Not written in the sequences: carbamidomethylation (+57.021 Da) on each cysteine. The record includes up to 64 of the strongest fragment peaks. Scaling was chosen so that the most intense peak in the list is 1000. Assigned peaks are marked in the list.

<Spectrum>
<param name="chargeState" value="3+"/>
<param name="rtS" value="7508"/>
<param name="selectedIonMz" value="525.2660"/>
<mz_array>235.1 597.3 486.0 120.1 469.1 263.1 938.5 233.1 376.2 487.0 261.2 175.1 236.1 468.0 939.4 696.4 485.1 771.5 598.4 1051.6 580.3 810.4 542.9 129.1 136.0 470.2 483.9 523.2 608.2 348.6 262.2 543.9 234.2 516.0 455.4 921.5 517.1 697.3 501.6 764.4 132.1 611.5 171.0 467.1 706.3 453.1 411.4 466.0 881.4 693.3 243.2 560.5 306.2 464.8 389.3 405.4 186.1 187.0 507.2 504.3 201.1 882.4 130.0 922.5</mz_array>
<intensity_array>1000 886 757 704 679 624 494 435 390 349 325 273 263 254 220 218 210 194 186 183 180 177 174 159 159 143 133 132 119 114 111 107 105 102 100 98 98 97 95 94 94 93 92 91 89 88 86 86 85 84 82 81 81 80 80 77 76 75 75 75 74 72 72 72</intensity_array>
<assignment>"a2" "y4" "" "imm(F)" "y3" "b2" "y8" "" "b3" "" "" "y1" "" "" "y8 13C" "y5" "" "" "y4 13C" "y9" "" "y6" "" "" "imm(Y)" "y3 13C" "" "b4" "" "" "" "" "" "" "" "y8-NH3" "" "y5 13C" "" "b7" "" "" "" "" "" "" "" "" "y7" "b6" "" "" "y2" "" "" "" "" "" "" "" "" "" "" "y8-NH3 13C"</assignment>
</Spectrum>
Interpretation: DFLFLGANVQYMR - firm, 99%
PTMs: none; Elemental formula: C73H108N18O19S; Monoisotopic mass: 1572.7759 Da; Intensity explained: 54%; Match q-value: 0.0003; Protein's organism: Homo sapiens; Measured neutral mass: 1572.776 Da; Order taken from the database: D1-F2

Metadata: Organism(s): Homo sapiens. Conditions of this sample: material: neuron-derived exosomes from blood plasma; clinical group: Parkinson disease; extract: L1CAM immunocapture, S-trap tryptic digest. Enzyme used for proteolysis: trypsin. The instrument in this experiment was Orbitrap Fusion; ions were fragmented by HCD. The fragment scans are low resolution (about ±0.5 m/z).